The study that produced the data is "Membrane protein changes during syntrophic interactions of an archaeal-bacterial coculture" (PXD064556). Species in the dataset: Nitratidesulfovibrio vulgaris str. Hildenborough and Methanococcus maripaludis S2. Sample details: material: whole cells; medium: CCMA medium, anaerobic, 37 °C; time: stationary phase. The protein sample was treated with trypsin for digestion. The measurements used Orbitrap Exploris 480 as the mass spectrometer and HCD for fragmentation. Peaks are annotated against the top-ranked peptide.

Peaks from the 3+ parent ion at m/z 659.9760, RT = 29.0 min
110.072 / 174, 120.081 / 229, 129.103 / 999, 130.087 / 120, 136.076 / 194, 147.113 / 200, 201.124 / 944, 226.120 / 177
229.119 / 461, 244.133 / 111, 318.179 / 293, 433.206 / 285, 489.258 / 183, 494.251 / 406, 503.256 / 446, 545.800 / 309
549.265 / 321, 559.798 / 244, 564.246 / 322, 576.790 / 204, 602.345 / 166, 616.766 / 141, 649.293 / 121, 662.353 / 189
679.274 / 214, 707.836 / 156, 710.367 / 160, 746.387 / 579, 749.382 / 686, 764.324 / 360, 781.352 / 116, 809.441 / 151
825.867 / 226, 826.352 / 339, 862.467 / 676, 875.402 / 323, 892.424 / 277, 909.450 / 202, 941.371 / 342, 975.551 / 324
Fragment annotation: y1 +K at 147.11, y3 +GN at 318.18, y4 +N[Deamidated] at 433.21, y5 +M at 564.25, y6 +D at 679.27, y8 +DF at 941.37, y10^2 +YK at 616.77, y13^2 +FRD at 825.87, y14^2 +V at 875.40, b2 +DL at 229.12, b6 at 746.39, b7 +Y at 909.45, b9^2 +KD at 576.79, b11^2 +FD at 707.84, y1-H2O at 129.10, y1-NH3 at 130.09, y2-NH3 at 244.13, b7-NH3 at 892.42, a2 at 201.12, immonium F at 120.08, immonium Y at 136.08
Call: DLVFRDYKDFDMN[Deamidated]GNK (confidence 98%)
Calculated monoisotopic mass: 1976.8938 Da; Share of listed intensity explained: 55%; Cleavages seen: 11 of 15; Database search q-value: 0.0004; Protein match: inorganic diphosphatase (ppaC, Q72BJ9); Species: Nitratidesulfovibrio vulgaris; Precursor neutral mass: 1976.906 Da